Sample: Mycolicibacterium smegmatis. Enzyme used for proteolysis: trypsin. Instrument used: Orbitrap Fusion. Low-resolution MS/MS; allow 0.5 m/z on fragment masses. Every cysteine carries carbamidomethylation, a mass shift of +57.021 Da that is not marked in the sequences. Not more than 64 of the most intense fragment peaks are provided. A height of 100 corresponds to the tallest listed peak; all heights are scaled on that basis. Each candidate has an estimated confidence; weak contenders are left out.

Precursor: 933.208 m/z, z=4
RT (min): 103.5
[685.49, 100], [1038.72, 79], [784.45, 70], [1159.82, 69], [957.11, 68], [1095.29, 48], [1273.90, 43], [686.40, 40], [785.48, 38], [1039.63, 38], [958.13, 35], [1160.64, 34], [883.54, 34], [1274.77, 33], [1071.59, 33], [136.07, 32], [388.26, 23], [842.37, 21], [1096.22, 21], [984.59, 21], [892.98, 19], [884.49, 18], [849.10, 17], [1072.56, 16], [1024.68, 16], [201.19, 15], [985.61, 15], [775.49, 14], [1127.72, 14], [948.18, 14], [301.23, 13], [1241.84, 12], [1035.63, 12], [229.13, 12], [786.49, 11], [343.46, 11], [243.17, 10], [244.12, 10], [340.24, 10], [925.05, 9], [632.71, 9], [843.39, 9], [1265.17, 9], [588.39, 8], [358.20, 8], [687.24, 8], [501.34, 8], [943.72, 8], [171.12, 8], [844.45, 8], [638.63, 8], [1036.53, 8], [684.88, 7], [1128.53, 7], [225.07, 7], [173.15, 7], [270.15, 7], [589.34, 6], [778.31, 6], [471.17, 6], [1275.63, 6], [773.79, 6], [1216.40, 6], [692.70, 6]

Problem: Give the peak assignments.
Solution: Y immonium (136.07), a(3) (229.13), y(3) (301.23), y(7)²⁺ (343.46), y(4) (388.26), y(5) (501.34), y(6) (588.39), b(16)³⁺ (638.63), y(7) (685.49), y(7) iso1 (686.40), b(17)³⁺ (692.70), b(13)²⁺ (775.49), y(8) (784.45), y(8) iso1 (785.48), b(7) (842.37), b(7) iso1 (843.39), b(14)²⁺ (849.10), y(9) (883.54), y(9) iso1 (884.49), b(16)²⁺ (957.11), y(10) (984.59), y(10) iso1 (985.61), b(17)²⁺ (1038.72), y(11) (1071.59), y(11) iso1 (1072.56), b(18)²⁺ (1095.29), b(19)²⁺ (1159.82), b(20)²⁺ (1216.40), b(21)²⁺ (1273.90)

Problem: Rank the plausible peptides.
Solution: {"AQGM(ox)WHDPEREPVFSEYLELDLSTVVPSISGPK": "very high"}

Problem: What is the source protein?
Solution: Aconitate hydratase A (acnA, A0QX20), residues 345 to 377.

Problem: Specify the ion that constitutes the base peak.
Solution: m/z 685.49 corresponds to y(7), i.e. the last 7 residues (PSISGPK), charge 1+.